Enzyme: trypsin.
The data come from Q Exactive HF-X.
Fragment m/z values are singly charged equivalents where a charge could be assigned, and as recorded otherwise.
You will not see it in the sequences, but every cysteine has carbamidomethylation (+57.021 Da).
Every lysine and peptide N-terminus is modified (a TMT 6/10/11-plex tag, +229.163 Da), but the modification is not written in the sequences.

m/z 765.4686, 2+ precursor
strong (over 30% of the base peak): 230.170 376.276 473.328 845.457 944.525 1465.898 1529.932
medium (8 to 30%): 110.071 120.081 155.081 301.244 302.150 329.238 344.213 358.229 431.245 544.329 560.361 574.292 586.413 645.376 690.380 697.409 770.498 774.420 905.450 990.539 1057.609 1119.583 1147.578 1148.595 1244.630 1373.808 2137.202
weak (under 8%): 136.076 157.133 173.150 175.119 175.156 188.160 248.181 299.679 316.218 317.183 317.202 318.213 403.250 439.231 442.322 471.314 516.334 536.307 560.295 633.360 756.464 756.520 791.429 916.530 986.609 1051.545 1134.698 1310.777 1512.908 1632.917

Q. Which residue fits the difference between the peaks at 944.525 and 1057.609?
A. With a residue mass of 113.084, leucine or isoleucine (L/I) matches the gap of 113.084.

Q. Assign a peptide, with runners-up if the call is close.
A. SITENGLIPK
Certainty: almost certain

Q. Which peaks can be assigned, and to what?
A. y1 (376.276) | y2 (473.328) | y3 (586.413) | y5 (756.520) | b1 (317.202) | b5 (774.420) | b7 (944.525) | b8 (1057.609) | a7 (916.530) | p-H2O^2 (756.464) | p (1529.932) | intact tag (230.170)

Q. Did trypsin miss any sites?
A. Missed sites: 0.